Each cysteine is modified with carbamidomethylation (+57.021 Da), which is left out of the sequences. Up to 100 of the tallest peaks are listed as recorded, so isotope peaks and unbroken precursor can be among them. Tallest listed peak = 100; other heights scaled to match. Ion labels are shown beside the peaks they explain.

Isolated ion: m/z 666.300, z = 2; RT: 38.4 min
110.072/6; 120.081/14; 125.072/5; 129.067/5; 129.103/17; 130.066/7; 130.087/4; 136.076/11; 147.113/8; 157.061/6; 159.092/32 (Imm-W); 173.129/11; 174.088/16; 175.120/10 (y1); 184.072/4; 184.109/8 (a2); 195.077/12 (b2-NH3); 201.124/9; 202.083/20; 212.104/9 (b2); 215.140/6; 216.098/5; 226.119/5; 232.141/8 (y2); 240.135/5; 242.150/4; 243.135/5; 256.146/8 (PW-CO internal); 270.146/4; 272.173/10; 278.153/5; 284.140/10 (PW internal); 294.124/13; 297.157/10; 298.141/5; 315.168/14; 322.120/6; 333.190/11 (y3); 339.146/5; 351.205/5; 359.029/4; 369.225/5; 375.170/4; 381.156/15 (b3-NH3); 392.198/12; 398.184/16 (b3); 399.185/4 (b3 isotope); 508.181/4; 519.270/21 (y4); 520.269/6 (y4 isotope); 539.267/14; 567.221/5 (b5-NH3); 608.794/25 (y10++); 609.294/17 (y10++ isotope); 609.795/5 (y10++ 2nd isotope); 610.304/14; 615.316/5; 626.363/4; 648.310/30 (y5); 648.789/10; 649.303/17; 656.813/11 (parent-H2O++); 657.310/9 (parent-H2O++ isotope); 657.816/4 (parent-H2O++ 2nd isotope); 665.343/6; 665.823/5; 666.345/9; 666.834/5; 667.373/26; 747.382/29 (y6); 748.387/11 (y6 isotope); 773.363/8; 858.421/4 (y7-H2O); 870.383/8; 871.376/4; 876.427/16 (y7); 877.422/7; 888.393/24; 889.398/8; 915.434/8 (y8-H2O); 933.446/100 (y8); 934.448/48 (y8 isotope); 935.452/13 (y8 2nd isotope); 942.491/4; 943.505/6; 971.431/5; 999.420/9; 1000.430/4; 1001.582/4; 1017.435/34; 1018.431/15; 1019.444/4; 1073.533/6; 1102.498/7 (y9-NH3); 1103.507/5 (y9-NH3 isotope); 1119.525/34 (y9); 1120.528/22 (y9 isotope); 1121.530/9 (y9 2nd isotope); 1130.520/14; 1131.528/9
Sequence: NPWGEVEWTGR selected as M+1 90%
Formula: C60H83N17O18
Explained intensity: 51%
Backbone bonds with an ion: 10 of 10
Protein match: Calpain-2 catalytic subunit (CAPN2, P17655)
Location: 286-296
Neutral mass: 1330.585 Da (M+1 peak)

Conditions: The specimen is from Homo sapiens. The enzyme used for digestion was trypsin. How were the ions fragmented? By HCD.